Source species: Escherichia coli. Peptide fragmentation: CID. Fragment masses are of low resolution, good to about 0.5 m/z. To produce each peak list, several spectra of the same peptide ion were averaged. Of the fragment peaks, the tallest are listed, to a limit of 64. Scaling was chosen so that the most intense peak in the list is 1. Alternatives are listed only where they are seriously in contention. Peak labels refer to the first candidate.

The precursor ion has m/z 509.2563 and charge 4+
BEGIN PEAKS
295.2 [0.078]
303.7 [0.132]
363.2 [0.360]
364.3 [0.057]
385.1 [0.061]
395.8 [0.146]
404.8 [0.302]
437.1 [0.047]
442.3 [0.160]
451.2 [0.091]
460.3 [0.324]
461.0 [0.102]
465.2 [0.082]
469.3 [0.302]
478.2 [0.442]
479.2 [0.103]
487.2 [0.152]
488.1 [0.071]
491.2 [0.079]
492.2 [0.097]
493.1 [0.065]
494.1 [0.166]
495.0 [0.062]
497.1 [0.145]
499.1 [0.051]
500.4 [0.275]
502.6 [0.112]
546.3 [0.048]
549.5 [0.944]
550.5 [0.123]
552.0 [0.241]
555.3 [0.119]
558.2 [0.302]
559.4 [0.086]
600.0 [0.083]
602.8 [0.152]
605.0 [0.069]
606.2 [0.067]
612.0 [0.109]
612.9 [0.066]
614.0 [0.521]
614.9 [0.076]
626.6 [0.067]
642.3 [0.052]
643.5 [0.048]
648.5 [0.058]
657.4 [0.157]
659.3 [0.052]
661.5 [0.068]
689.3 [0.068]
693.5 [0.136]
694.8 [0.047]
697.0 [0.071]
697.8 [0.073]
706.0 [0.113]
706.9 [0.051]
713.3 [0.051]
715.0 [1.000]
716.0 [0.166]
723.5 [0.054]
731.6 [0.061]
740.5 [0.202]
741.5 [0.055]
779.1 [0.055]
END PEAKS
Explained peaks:
363.2,y3+
478.2,y4+
303.7,y5++
469.3,y8++
661.5,y11++
697.0,y12++
465.2,y12+++
740.5,y13++
494.1,y13+++
385.1,b3+
442.3,b4+
555.3,b5+
642.3,b6+
713.3,b7+
492.2,b9++
549.5,b10++
614.0,b11++
657.4,b12++
715.0,b13++
779.1,b14++
558.2,b15+++
706.0,b13-H2O++
364.3,y3+ M+1
479.2,y4+ M+1
ID: RVEGISALRDESDKDGMR
P(correct): 99%
Other contenders: none
Chemical formula: C81H140N28O31S
Monoisotopic mass: 2032.9960 Da
Cleavages seen: 12 of 17
Source protein: DNA gyrase subunit A (gyrA, P0AES4)
Location: 285-302
Organism: Escherichia coli